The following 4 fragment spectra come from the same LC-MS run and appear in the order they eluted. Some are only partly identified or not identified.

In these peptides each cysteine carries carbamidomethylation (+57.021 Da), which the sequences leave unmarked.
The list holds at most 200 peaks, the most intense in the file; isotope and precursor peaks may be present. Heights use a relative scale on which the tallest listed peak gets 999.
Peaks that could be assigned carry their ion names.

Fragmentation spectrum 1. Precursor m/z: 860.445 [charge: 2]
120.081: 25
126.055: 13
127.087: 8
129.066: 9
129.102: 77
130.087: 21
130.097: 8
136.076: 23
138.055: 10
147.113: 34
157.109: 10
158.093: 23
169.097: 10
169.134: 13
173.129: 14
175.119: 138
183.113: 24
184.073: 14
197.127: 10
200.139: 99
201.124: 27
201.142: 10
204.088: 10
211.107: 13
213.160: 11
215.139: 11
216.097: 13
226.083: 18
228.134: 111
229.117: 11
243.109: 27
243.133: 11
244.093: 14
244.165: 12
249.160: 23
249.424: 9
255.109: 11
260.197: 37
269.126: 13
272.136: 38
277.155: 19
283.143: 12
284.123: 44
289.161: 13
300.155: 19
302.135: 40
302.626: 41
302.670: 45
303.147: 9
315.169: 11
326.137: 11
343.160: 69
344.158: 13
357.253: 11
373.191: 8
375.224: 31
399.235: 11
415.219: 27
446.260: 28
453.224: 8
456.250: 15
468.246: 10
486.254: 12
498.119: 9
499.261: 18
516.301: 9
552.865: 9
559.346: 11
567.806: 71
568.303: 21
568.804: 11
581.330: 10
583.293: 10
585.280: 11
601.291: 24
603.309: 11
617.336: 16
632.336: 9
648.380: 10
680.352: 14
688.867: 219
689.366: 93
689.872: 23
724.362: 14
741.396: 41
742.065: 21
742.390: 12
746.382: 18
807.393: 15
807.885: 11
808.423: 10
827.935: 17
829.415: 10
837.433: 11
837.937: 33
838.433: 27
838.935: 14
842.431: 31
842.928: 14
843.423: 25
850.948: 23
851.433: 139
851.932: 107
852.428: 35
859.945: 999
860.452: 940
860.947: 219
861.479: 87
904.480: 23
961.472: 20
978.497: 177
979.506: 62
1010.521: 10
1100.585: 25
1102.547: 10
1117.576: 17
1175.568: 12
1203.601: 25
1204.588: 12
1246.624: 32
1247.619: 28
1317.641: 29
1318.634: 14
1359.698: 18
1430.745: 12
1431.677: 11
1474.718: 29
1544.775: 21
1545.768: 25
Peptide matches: none found
A peptide near this m/z would explain some peaks: NLDIERPTYTNLNR, 2+, precursor 859.95. Ions: y1 (175.119), b2 (228.134), y2 (289.161), b3 (343.160), y5 (617.336), y8 (978.497), b9 (1102.547), b10 (1203.601), b11 (1317.641), b13 (1544.775)

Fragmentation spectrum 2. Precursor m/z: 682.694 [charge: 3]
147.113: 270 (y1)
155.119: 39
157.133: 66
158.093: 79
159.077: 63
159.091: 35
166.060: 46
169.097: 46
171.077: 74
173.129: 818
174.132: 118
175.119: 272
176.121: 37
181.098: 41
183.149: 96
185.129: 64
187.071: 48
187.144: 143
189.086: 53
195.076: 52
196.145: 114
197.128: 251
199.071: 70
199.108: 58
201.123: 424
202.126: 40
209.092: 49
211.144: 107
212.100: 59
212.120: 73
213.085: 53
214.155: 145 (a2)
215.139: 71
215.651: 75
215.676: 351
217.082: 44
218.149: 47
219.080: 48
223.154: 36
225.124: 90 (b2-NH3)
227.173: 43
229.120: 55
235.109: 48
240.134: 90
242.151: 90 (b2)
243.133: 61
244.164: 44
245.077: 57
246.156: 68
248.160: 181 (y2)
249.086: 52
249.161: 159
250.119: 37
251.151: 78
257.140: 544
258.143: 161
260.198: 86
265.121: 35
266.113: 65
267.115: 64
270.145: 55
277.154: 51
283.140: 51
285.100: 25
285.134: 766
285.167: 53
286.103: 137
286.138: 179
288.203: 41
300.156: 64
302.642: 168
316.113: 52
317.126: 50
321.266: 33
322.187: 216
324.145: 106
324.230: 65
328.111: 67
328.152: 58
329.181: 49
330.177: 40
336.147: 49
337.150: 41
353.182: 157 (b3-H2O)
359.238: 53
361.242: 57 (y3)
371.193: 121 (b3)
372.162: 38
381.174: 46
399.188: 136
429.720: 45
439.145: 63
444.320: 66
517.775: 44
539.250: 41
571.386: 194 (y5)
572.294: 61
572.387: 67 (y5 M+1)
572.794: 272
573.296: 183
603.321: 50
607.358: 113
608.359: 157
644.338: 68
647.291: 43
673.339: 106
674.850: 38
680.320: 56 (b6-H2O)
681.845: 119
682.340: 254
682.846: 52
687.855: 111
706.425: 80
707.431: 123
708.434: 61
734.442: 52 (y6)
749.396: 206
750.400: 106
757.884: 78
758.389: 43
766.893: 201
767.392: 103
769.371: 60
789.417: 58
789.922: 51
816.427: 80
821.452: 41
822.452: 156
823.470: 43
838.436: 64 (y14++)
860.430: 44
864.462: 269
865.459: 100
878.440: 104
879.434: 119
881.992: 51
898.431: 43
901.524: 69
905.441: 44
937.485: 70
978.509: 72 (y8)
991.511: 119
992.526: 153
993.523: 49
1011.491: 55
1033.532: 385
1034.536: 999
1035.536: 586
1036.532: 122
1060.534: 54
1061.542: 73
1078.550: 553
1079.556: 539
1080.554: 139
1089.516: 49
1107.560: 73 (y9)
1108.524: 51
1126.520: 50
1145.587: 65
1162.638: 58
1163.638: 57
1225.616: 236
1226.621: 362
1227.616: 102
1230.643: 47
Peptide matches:
1. QIEPTEKLEDEYPLLTK	0.90
Residues whose order the peaks leave open: Q1-I2, P4-L8, D10-E11, P13-L14
Apparently also in the isolation window: SLQPDDVTFLAR, 2+, precursor 681.36. Ions: y1 (175.119), b2 (201.123), y2 (246.156), b3 (329.181), y3 (359.238), y5 (607.358), y6 (706.425), y7 (821.452), y9 (1033.532)

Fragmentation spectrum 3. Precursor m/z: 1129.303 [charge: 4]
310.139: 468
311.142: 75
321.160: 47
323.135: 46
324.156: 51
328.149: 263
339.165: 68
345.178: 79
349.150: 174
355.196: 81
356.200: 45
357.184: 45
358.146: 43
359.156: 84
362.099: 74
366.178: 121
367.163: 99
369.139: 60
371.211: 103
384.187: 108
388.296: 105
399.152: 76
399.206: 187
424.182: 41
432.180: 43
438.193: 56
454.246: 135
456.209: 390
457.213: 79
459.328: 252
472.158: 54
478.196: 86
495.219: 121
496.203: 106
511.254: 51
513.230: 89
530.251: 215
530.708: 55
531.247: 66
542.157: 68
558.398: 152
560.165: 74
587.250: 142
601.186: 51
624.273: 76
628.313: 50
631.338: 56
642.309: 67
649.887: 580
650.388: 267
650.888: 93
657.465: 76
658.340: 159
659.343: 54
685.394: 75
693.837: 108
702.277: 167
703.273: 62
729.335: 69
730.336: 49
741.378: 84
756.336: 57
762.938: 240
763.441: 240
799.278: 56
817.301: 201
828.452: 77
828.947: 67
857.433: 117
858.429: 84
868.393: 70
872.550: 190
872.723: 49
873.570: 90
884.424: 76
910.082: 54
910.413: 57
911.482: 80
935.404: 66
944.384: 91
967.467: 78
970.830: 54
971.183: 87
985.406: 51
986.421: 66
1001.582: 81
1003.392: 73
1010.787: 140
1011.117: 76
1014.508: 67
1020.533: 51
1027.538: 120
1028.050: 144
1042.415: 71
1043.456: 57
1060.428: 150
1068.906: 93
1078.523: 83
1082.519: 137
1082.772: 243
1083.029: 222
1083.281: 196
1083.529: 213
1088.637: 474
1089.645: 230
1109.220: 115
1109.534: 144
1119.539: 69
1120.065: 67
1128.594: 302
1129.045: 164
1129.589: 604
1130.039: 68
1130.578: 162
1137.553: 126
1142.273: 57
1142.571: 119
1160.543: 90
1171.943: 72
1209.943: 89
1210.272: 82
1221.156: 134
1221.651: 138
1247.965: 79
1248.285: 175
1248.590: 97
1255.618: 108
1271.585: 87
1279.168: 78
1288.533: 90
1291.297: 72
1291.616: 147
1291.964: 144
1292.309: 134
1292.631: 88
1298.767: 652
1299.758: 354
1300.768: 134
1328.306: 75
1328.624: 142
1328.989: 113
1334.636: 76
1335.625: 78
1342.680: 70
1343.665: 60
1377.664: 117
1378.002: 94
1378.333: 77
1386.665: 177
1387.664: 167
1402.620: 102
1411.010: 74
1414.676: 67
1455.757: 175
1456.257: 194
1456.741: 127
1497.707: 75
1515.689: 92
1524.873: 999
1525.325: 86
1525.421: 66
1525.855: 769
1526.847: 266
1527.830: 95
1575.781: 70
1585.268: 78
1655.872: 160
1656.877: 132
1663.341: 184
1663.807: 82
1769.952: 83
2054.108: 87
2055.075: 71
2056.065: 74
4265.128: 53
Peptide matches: unidentified

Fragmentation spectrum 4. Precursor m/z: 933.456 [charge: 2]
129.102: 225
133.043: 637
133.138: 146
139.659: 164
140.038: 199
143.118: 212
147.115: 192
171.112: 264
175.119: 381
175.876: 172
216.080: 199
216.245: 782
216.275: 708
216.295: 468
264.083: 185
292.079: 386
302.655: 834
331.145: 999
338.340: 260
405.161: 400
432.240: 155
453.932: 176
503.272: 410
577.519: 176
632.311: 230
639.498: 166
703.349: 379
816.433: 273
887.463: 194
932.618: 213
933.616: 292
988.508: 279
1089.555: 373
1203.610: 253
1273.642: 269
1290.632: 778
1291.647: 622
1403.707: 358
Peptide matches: not identified
A peptide near this m/z would explain some peaks: AVCMLSNTTAIAEAWAR, 2+, precursor 932.95. Ions: b2 (171.112), y1 (175.119), b3 (331.145), y4 (503.272), y5 (632.311), y6 (703.349), y7 (816.433), y11 (1203.610)

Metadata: Sample organism: Echinococcus multilocularis. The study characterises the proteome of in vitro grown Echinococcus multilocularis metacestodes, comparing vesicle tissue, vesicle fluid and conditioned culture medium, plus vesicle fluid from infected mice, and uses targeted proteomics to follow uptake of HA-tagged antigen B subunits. The sample: material: metacestode vesicle tissue; method: nanoLC C18, Q Exactive, data-dependent label-free. Proteins were digested with trypsin. Method used for fragmentation: HCD.